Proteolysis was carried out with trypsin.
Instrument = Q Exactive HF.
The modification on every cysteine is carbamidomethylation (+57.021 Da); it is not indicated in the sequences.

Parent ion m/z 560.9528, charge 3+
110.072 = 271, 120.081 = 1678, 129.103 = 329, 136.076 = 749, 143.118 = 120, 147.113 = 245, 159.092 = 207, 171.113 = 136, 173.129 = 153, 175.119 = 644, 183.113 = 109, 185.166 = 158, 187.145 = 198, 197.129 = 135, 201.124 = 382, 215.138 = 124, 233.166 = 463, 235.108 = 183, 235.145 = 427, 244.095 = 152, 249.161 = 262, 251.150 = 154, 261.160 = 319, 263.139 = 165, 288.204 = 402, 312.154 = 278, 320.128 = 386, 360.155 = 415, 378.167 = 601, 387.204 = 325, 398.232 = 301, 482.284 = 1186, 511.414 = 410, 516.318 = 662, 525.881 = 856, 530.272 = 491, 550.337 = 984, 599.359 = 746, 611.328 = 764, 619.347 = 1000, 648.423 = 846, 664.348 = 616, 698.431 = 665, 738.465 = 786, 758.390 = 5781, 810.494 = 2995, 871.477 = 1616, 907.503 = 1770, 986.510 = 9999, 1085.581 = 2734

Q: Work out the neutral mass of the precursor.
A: Subtract 1.00728 from the m/z and multiply the result by 3: 1679.837 Da.

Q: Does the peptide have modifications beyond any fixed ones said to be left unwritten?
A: The answer is no.

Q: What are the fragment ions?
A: y1 +R at 175.12 | y2 +L at 288.20 | y4 +GH at 482.28 | y5 +E at 611.33 | y6 +F at 758.39 | y7 +I at 871.48 | y8 +D at 986.51 | y9 +V at 1085.58 | b3 +GDF at 320.13 | FI-CO internal at 233.17 | YV-CO internal at 235.15 | HL internal at 251.15 | FI internal at 261.16 | YV internal at 263.14 | YVD internal at 378.17 | imm H at 110.07 | imm F at 120.08 | imm Y at 136.08

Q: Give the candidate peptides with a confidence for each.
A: GDFIYVDIFEGHLR (high)

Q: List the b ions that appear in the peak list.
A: b3.